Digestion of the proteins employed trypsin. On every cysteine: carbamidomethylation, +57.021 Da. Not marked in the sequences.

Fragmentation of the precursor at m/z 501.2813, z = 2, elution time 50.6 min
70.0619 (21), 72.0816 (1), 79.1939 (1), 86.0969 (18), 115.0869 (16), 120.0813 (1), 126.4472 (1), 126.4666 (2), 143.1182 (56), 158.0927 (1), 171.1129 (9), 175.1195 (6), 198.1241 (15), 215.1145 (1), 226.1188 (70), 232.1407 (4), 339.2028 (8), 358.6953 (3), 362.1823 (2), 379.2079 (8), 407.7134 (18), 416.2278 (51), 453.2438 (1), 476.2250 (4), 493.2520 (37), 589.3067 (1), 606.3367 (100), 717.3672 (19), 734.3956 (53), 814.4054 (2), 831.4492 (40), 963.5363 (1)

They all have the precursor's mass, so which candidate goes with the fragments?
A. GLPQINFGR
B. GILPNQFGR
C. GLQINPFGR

A, sequence GLPQINFGR. Matched b and y ions stand at 9 for A, 6 for B and 6 for C.

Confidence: confident
Peak identities:
* 86.0969 = imm(L/I)
* 120.0813 = imm(F)
* 143.1182 = a2
* 158.0927 = y1-NH3
* 171.1129 = b2
* 175.1195 = y1
* 198.1241 = internal-PQ-CO
* 215.1145 = y2-NH3
* 226.1188 = internal-PQ
* 232.1407 = y2
* 339.2028 = internal-LPQ
* 362.1823 = y3-NH3
* 379.2079 = y3
* 407.7134 = y7-NH3++
* 416.2278 = y7++
* 453.2438 = internal-PQIN
* 476.2250 = y4-NH3
* 493.2520 = y4
* 589.3067 = y5-NH3
* 606.3367 = y5
* 717.3672 = y6-NH3
* 734.3956 = y6
* 831.4492 = y7